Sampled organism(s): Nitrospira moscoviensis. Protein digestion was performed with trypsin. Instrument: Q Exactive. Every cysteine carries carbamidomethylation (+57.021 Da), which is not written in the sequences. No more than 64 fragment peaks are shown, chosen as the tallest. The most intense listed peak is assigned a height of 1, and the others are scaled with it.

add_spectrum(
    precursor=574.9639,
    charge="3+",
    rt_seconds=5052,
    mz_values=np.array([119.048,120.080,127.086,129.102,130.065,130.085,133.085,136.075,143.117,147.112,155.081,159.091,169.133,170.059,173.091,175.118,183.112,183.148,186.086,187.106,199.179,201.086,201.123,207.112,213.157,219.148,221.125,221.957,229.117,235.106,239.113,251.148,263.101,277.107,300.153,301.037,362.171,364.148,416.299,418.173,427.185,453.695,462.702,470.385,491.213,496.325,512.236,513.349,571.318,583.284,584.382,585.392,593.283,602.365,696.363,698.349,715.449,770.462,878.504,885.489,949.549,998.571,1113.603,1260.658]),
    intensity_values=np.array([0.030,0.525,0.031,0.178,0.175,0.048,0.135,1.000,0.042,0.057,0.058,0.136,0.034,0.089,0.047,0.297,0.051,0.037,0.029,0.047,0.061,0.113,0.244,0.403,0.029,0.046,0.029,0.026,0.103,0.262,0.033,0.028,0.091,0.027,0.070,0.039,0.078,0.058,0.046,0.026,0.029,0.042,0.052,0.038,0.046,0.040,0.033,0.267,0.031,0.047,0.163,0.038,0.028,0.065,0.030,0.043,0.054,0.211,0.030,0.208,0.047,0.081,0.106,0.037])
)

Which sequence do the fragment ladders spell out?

Neutral mass 1721.870 Da (precursor m/z 574.9639, 3+).

y ladder (C-terminus first), start = water + proton (19.018):
y1 175.118: +156.100 = R
y3 416.299: +241.181 = a gap consistent with K + L/I
y4 513.349: +97.050 = P
y5 584.382: +71.033 = A
y6 770.462: +186.080 = W
y7 885.489: +115.027 = D
y8 998.571: +113.082 = L/I
y9 1113.603: +115.032 = D
y10 1260.658: +147.055 = F
From the last y ion to the whole peptide (MH+): 462.22 = an unassigned stretch

Take a proton (1.007) as the start and read the b series from the N-terminus:
b2 235.106: +234.099 = a gap consistent with A + Y, or F + S, or H + P
b3 364.148: +129.042 = E

The complement of y 1260.658 lies 99.08 from b 364.148: V

Together the steps give <234.099>EVFDLDWAP<241.181>R, with each open stretch written as its mass. L is written for L/I.

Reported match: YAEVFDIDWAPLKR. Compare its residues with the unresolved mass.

YA weighs 234.100, for the gap of 234.099.
LK weighs 241.179, for the gap of 241.181.
The whole peptide comes to 1721.878 Da, against 1721.870 measured.

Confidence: 0.99
Fragment assignments:
175.118 → y1+
416.299 → y3+
513.349 → y4+
584.382 → y5+
770.462 → y6+
885.489 → y7+
998.571 → y8+
1113.603 → y9+
1260.658 → y10+
235.106 → b2+
364.148 → b3+
496.325 → y4-NH3+
207.112 → a2+
173.091 → internal AE-CO
201.086 → internal AE
201.123 → internal EV-CO
229.117 → internal EV
263.101 → internal FD
300.153 → internal AEV
362.171 → internal VFD
491.213 → internal EVFD
120.080 → imm(F)
136.075 → imm(Y)
159.091 → imm(W)